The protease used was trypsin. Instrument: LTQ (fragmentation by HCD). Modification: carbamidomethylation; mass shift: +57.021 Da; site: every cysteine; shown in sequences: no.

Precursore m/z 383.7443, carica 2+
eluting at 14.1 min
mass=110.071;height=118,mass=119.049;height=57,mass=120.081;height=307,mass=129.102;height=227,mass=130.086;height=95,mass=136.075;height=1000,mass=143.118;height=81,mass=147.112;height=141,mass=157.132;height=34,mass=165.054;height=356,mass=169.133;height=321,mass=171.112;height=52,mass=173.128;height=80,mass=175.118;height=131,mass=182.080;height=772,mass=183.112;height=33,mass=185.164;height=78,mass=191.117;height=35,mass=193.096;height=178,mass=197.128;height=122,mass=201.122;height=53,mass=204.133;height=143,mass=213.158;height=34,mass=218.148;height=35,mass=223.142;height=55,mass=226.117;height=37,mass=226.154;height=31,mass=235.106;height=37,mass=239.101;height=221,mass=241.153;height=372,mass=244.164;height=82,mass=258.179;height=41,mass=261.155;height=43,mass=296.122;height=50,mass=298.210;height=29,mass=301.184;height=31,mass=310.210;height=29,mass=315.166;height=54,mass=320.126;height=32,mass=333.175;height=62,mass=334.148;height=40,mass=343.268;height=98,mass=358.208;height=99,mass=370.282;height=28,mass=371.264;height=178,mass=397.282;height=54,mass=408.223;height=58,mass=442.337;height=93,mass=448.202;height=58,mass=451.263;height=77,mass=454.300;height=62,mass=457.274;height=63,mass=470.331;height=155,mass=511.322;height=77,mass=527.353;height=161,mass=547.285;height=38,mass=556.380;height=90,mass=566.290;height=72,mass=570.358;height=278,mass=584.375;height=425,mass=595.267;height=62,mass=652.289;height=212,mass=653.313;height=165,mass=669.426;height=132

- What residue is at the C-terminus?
  Lysine, K.

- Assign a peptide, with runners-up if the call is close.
    PVLVGGPK (confidence 99%)

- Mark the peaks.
  y1-H2O 129.102
y1-NH3 130.086
y1 147.112
a2 169.133
b2 197.128
y2-H2O 226.154
y2 244.164
y3 301.184
b3 310.210
y4 358.208
y5 457.274
y6 570.358
y7 669.426

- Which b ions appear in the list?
  b2 and b3.